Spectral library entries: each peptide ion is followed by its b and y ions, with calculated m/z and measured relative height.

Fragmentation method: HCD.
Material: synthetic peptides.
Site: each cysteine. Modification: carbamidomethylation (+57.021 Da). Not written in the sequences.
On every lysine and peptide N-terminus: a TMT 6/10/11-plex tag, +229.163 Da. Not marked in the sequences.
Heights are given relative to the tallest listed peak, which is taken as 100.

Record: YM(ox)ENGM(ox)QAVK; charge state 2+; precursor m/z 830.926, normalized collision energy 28
376.276[100](y1) 393.234[32](b1) 475.344[25](y2) 540.269[11](b2)
546.381[14](y3) 669.312[18](b3) 674.440[11](y4) 783.354[11](b4)
878.497[6](y6) 987.411[6](b6) 992.540[13](y7) 1115.470[6](b7)
1186.507[10](b8) 1268.618[9](y9) 1285.575[15](b9)

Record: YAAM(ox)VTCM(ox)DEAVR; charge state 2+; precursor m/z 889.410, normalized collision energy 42
175.119[92](y1) 274.187[10](y2) 345.224[48](y3) 393.234[93](b1)
464.271[73](b2) 474.267[100](y4) 535.308[63](b3) 589.294[12](y5)
682.343[10](b4) 781.412[5](b5) 882.459[3](b6) 896.360[3](y7)

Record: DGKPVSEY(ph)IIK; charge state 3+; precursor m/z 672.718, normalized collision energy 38
345.197[100](b1) 376.276[81](y1) 380.242[39](b3++) 402.219[7](b2)
428.768[5](b4++) 478.302[42](b5++) 489.360[45](y2) 521.818[20](b6++)
586.340[35](b7++) 602.444[11](y3) 707.855[32](b8++) 759.477[8](b3)
764.397[19](b9++) 820.939[15](b10++) 836.478[64](y10++) 845.474[18](y4)
974.516[6](y5) 1061.548[18](y6) 1257.669[18](y8)

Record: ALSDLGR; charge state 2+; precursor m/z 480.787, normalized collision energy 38
175.119[39](y1) 232.140[6](y2) 301.207[21](b1) 345.224[100](y3)
414.291[15](b2) 460.251[2](y4) 501.323[9](b3) 547.283[6](y5)
616.350[100](b4) 660.367[9](y6) 729.434[8](b5) 786.456[10](b6)